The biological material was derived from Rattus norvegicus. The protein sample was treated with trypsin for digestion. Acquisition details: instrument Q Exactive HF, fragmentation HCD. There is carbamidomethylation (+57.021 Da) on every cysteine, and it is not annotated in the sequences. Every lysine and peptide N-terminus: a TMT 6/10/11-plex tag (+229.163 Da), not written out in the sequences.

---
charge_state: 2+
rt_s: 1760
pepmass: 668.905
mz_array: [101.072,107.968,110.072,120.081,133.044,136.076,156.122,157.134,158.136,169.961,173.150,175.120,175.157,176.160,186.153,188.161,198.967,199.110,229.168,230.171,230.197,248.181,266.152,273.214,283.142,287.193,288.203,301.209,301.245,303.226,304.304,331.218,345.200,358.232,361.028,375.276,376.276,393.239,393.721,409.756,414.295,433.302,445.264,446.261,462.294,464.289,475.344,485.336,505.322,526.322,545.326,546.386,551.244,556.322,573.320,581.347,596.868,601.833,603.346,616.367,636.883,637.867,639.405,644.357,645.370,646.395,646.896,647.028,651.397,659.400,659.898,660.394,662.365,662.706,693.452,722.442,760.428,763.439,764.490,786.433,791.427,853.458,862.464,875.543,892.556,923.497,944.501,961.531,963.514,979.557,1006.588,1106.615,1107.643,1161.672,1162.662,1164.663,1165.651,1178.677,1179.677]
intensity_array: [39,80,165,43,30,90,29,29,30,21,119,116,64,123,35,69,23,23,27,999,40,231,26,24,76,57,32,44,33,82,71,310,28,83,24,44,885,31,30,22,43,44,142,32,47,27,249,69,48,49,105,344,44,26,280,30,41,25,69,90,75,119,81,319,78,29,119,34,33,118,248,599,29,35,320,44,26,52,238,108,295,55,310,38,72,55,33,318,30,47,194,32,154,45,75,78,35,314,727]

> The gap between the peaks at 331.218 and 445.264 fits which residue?
Delta = 114.046; match: asparagine (N) (residue mass 114.043).

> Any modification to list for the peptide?
No, none to report.

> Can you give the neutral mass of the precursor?
Neutral mass = 2 × (m/z − 1.00728) = 1335.795 Da.

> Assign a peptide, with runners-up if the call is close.
- TNQAFAVK - near certain

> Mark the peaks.
whole tag at 230.171 | y1+ at 376.276 | p-NH3++ at 660.394 | y3+ at 546.386 | y4+ at 693.452 | b4+ at 644.357 | b7+ at 961.531 | b6+ at 862.464 | b1+ at 331.218 | b5+ at 791.427 | b3+ at 573.320 | y2+ at 475.344 | p-H2O++ at 659.898 | y5+ at 764.490 | y7+ at 1006.588 | b2+ at 445.264 | a3+ at 545.326 | a4+ at 616.367 | a1+ at 303.226 | imm(F) at 120.081 | imm(Q) at 101.072 | b7-NH3+ at 944.501